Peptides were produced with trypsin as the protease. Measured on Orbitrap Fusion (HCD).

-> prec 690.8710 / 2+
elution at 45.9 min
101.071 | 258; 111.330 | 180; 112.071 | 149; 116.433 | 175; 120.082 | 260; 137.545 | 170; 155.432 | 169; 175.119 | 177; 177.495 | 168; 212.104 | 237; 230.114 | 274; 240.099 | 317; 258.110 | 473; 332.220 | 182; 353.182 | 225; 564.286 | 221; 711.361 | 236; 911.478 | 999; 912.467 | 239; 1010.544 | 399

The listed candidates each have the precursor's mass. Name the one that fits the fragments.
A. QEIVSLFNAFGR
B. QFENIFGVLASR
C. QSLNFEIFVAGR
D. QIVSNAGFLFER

A.

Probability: 0.99
Peaks accounted for:
y8: 911.478
b2: 258.110
y9: 1010.544
b2-H2O: 240.099
a2: 230.114
imm. F: 120.082
a1: 101.071
y6: 711.361
b3-H2O: 353.182
y5: 564.286
y1: 175.119